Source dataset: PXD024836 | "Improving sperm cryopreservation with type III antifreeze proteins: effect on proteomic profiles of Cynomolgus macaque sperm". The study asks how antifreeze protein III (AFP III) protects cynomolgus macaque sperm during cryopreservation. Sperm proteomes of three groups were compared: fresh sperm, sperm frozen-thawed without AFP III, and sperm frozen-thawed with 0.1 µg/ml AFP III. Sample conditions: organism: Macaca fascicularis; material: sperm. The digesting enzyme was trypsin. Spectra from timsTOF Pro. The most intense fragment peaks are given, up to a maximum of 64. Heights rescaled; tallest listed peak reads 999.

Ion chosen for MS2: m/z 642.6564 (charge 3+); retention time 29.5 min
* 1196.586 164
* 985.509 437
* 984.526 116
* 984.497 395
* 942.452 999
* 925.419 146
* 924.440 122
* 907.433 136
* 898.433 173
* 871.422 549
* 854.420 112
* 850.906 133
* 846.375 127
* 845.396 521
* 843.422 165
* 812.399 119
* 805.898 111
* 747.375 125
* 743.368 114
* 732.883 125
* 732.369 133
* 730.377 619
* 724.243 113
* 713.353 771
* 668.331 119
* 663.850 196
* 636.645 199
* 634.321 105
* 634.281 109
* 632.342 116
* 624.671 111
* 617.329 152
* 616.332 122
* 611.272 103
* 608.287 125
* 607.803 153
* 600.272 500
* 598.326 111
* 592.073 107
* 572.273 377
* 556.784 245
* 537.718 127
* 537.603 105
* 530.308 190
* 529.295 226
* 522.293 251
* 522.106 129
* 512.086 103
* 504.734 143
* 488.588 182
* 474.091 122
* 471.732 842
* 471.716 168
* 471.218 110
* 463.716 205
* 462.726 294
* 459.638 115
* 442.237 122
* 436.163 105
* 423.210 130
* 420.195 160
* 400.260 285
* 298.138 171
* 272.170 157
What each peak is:
  272.170 y2
  400.260 y3
  529.295 y4
  616.332 y5
  730.377 y6
  845.396 y7
  423.210 y7^2
  942.452 y8
  471.732 y8^2
  556.784 y10^2
  663.850 y12^2
  732.369 y13^2
  805.898 y14^2
  600.272 b5
  713.353 b6
  871.422 b8
  984.526 b9
  1196.586 b11
  598.326 y5-H2O
  924.440 y8-H2O
  925.419 y8-NH3
  462.726 y8-H2O^2
  898.433 y16-NH3^2
  298.138 b3-H2O
  843.422 a8
  636.645 prec-H2O^3
Candidate peptides:
- IDSFHITGLPDNSEKPR (confidence 0.99)
Mods: none
Precursor mass error: -8.8 ppm
Share of listed intensity explained: 58%
Bond coverage: 13 of 16
Observed mass: 1924.947 Da